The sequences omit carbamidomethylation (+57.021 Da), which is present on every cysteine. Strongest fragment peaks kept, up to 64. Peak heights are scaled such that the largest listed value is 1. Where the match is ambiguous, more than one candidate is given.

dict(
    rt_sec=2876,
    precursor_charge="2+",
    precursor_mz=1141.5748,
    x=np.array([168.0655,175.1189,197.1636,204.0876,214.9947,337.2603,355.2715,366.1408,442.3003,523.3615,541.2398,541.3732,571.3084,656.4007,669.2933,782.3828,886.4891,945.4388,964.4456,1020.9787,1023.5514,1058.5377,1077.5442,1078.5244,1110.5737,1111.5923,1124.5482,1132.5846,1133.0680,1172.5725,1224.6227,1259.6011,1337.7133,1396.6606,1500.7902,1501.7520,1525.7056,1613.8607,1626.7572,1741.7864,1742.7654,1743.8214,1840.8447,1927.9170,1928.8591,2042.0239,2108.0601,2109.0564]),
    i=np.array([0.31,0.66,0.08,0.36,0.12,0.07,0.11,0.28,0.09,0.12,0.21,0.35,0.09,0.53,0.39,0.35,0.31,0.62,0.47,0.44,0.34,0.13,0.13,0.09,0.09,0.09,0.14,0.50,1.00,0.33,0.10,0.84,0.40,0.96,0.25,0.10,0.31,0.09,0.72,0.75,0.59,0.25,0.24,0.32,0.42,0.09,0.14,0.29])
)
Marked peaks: {"175.1189": "y1", "337.2603": "b3-H2O", "355.2715": "b3", "442.3003": "b4", "523.3615": "b5-H2O", "541.2398": "y5", "541.3732": "b5", "656.4007": "b6", "669.2933": "y6", "782.3828": "y7", "886.4891": "b8", "945.4388": "y8", "964.4456": "y17^2", "1020.9787": "y18^2", "1023.5514": "b9", "1058.5377": "y9", "1077.5442": "y19^2", "1110.5737": "b10", "1132.5846": "precursor-H2O^2", "1133.0680": "precursor-NH3^2", "1172.5725": "y10", "1224.6227": "b11", "1259.6011": "y11", "1337.7133": "b12", "1396.6606": "y12", "1500.7902": "b13", "1525.7056": "y13", "1613.8607": "b14", "1626.7572": "y14", "1741.7864": "y15", "1840.8447": "y16", "2108.0601": "b19", "2109.0564": "b19 M+1"}
Possible peptides: {"KLISVDTEHSNIYLQN[Ammonia-loss]GPDR": "55%", "KLISVDTEHSNIYLQ[Ammonia-loss]NGPDR": "15%", "something else": "30%"}
Neutral mass: 2281.135 Da

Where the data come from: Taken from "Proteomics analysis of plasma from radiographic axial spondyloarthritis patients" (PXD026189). Organism of origin: Homo sapiens. Experimental condition: material: depleted plasma; time: baseline; treatment: none (pre-treatment); clinical group: axial spondyloarthritis, responder. Digestion was done with trypsin. Instrument used: Q Exactive HF.